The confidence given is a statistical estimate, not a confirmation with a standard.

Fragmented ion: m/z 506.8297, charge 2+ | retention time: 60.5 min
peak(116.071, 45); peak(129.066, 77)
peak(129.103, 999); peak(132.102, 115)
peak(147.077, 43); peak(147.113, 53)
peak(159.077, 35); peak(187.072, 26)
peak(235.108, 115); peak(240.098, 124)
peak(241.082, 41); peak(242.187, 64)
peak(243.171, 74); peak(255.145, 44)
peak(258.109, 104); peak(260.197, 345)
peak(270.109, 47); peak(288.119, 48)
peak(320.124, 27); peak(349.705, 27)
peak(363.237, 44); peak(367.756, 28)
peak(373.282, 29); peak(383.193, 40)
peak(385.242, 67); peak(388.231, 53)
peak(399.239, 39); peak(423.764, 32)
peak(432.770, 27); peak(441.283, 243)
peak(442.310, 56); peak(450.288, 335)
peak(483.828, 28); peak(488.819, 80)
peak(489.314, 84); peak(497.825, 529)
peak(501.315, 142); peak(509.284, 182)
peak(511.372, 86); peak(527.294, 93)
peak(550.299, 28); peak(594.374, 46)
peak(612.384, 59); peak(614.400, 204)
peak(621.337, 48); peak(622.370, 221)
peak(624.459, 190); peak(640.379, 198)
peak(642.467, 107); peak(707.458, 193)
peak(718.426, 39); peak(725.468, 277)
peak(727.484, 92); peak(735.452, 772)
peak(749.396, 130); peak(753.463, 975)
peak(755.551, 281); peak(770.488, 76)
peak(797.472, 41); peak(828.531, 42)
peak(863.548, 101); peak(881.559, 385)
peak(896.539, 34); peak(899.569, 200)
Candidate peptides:
1) EQLRLLKI	99%
Molecular formula: C46H85N13O12 | Calculated monoisotopic mass: 1011.6441 Da | Matched intensity: 59% | Bonds covered: 7 of 7 | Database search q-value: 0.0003 | Source protein: Guanylate-binding protein 4 (GBP4, Q96PP9) | Residues: 603-610 | Protein's organism: Homo sapiens
Fragment annotation: 753.463 -> b6, 735.452 -> b6-H2O, 497.825 -> parent-H2O^2+, 881.559 -> b7, 260.197 -> y2, 755.551 -> y6, 725.468 -> a6, 441.283 -> b7^2+, 622.370 -> b5-H2O, 640.379 -> b5, 509.284 -> b4-H2O, 240.098 -> b2-H2O, 132.102 -> y1, 642.467 -> y5, 258.109 -> b2, 863.548 -> b7-H2O, 527.294 -> b4, 511.372 -> int RLLK, 243.171 -> y2-NH3, 242.187 -> y2-H2O, 612.384 -> a5, 442.310 -> y7^2+, 255.145 -> b4-H2O^2+, 241.082 -> b2-NH3, 373.282 -> y3, 432.770 -> b7-NH3^2+
Probable second peptide in the scan: DATLLIVNR, 2+, precursor 507.80. Ions: 187.072 -> b2, 288.119 -> b3, 388.231 -> y3, 501.315 -> y4, 614.400 -> y5, 727.484 -> y6, 828.531 -> y7, 899.569 -> y8

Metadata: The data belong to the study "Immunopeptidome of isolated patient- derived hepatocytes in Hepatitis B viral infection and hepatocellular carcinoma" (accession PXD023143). organism=Homo sapiens. Conditions of this sample: extract: HLA-I bound peptides (immunoprecipitation). The experiment did not involve protease digestion of the sample. Recorded with HCD fragmentation (instrument: Orbitrap Fusion Lumos).